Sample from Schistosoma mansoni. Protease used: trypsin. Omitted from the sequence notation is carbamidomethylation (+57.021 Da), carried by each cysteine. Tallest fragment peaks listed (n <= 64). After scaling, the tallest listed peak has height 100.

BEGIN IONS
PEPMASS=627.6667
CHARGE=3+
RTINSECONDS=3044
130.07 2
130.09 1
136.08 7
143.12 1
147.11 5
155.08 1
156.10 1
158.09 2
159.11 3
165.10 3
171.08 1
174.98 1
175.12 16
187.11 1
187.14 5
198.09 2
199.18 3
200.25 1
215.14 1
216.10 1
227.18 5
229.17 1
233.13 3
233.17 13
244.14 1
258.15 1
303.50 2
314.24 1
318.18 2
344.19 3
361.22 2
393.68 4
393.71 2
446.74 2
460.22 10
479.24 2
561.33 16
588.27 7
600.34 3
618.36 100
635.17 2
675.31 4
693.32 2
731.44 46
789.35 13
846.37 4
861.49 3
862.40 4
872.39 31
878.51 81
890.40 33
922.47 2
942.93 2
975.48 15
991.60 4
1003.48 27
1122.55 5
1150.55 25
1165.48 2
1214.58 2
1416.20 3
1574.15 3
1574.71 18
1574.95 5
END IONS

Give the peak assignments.
y1 175.12
y3 361.22
y5 561.33
y6 618.36
y7 731.44
y8 878.51
y9 991.60
b2 244.14
b4 460.22
b5 588.27
b6 675.31
b7 789.35
b8 890.40
b9 1003.48
b10 1150.55
y1-NH3 158.09
y3-NH3 344.19
y6-H2O 600.34
y8-NH3 861.49
b8-H2O 872.39
a8 862.40
a9 975.48
a10 1122.55
internal-SV-CO 159.11
internal-SV 187.11
internal-TL-CO 187.14
internal-QS-H2O 198.09
internal-TL 215.14
internal-QS 216.10
internal-IGS 258.15
internal-FIG 318.18

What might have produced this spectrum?
1. SRTDQSNTLFIGSISVR (confidence 99%)

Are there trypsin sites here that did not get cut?
It contains 1, located after R2.

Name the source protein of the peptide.
Dolichyl-diphosphooligosaccharide--protein glycosyltransferase subunit 2 (G4LWX4), residues 19 to 35.

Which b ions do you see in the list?
b2, b4, b5, b6, b7, b8, b9 and b10.

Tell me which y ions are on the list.
y1, y3, y5, y6, y7, y8 and y9.